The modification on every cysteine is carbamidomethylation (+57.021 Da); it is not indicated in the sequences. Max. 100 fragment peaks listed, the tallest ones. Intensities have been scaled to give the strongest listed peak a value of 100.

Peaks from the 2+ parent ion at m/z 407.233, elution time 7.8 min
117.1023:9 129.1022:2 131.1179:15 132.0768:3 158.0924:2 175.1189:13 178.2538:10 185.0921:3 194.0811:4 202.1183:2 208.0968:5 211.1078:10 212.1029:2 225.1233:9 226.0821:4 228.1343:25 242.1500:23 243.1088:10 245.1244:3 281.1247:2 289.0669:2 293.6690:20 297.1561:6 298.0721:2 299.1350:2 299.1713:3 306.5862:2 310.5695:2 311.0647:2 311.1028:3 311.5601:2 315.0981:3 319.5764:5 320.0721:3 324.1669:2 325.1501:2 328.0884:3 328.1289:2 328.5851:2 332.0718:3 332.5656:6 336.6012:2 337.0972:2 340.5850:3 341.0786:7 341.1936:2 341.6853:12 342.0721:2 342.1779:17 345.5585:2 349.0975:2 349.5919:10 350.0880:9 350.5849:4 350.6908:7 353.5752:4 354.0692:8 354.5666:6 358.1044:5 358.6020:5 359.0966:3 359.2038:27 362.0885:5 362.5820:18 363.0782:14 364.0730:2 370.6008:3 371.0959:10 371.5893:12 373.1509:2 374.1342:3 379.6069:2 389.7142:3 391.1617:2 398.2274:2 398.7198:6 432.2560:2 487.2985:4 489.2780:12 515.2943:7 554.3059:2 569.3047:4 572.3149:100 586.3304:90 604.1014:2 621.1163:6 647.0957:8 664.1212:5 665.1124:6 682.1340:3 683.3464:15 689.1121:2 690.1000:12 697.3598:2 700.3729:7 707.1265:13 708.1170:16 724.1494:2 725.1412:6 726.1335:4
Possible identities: {"VQPGGSLR": "95%"}
Formula: C34H60N12O11; Monoisotopic mass: 812.4505 Da; Matched intensity: 24%; Measured neutral mass: 812.451 Da; Termini: one end was not made by the enzyme; Order not shown by the fragments: V1-Q2, G5-L7
Fragment matches:
158.0924: y1-NH3
175.1189: y1
211.1078: b2-NH3
212.1029: internal-PGG
228.1343: b2
293.6690: y6²⁺
299.1350: internal-PGGS
398.2274: precursor-H2O²⁺
398.7198: precursor-NH3²⁺
432.2560: y4
489.2780: y5
569.3047: y6-NH3
586.3304: y6
697.3598: y7-NH3

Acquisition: Organism(s): Homo sapiens. Conditions of this sample: run type: pooled QC. The proteins were cleaved with trypsin. Instrument and fragmentation method: Orbitrap Fusion Lumos, HCD.